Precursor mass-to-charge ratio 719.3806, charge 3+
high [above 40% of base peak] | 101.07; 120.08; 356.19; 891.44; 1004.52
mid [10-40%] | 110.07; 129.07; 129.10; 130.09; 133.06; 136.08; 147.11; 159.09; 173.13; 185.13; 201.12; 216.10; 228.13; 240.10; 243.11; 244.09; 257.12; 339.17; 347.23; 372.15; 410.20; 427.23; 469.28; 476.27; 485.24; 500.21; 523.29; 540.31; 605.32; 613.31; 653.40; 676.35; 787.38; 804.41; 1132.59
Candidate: INQLAIDQQQISQAEESLK
Posterior probability: 99%
Elemental formula: C91H154N26O34
Calculated mass: 2155.1121 Da
Bonds covered: 14 of 18
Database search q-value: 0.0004
Observed mass: 2155.120 Da
Order not shown by the fragments: I1-N2, D7-Q9, S17-L18
Fragment ions:
y1	147.11
y3	347.23
y4	476.27
y5	605.32
y6	676.35
y7	804.41
y8	891.44
y9	1004.52
y10	1132.59
b2	228.13
b3	356.19
b4	469.28
b5	540.31
b6	653.40
y1-18	129.10
y1-17	130.09
y7-17	787.38
b3-17	339.17
b5-17	523.29
IS-28 internal	173.13
LA internal	185.13
IS internal	201.12
SQ internal	216.10
NQ internal	243.11
DQ internal	244.09
QQ internal	257.12
DQQ internal	372.15
NQLA internal	427.23
DQQQ internal	500.21
imm(Q)	101.07

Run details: Source species: Drosophila melanogaster. The protease used was trypsin. Which instrument and fragmentation? Q Exactive and HCD.